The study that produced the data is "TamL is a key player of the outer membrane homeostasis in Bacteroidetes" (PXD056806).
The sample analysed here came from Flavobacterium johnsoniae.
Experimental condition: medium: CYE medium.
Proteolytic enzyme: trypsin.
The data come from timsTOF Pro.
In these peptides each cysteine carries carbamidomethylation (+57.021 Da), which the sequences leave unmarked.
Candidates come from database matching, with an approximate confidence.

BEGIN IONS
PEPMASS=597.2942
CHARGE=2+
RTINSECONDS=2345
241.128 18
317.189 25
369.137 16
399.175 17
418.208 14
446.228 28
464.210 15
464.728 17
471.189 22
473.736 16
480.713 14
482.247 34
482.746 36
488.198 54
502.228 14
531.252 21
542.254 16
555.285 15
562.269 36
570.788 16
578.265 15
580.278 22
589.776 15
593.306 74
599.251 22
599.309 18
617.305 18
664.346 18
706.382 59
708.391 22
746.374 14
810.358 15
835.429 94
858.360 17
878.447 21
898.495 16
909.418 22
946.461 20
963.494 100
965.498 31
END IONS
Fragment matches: 317.189 = y3+ +AAR; 446.228 = y4+ +E; 593.306 = y5+ +F; 706.382 = y6+ +L; 835.429 = y7+ +E; 963.494 = y8+ +Q; 482.247 = y8++; 488.198 = b4+; 946.461 = y8-NH3+; 473.736 = y8-NH3++; 482.746 = y8++ iso1
Best hit: TEQELFEAAR, secure, 99%
Modifications: none
Intensity explained: 50%
Cleavages seen: 6 of 9
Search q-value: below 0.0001
Measured neutral mass: 1192.574 Da
Order not fixed by the main ion series: T1-E2, A8-R10